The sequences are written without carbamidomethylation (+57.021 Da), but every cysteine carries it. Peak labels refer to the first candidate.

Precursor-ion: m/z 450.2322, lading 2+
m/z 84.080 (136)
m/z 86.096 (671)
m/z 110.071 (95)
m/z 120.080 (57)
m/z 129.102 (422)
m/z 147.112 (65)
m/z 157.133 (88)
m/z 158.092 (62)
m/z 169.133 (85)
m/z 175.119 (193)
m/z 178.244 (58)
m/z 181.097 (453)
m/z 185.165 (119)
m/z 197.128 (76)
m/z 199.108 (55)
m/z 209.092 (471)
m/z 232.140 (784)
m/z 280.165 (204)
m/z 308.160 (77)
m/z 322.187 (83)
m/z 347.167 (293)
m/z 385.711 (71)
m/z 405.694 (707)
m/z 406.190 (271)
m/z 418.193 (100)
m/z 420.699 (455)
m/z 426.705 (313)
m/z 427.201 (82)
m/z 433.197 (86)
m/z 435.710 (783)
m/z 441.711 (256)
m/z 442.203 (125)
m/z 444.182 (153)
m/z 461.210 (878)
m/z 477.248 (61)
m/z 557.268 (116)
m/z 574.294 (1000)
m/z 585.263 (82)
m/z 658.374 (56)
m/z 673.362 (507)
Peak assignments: y(1)+ +R at 175.119; y(2)+ +G at 232.140; y(3)+ +D at 347.167; y(4)+ +N at 461.210; y(5)+ +L at 574.294; y(6)+ +V at 673.362; y(7)++ +P at 385.711; y(1)-NH3+ at 158.092; y(4)-NH3+ at 444.182; y(5)-NH3+ at 557.268; b(2)-H2O+ at 209.092; b(3)-H2O+ at 308.160; a(2)+ at 199.108; internal PV-CO at 169.133; internal PV at 197.128; imm. L/I at 86.096
Potential peptides:
* EPVLNDGR - almost certain, 99%
Precursor error: -1.1 ppm; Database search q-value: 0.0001; Precursor neutral mass: 898.450 Da; Order not fixed by the main ion series: none

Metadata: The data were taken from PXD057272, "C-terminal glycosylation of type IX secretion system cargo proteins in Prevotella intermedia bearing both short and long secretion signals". Species sampled: Prevotella intermedia ATCC 25611 = DSM 20706. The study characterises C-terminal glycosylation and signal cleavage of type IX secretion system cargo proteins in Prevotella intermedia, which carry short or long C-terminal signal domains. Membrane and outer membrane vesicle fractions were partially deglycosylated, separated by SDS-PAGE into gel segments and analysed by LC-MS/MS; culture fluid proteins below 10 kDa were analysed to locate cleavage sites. Experimental condition: strain: ATCC 25611; medium: brain-heart infusion and tryptic soy broth with hemin, vitamin K and cysteine; time: 24 h growth. The proteins underwent trypsin digestion. Data acquired on Orbitrap Fusion Lumos.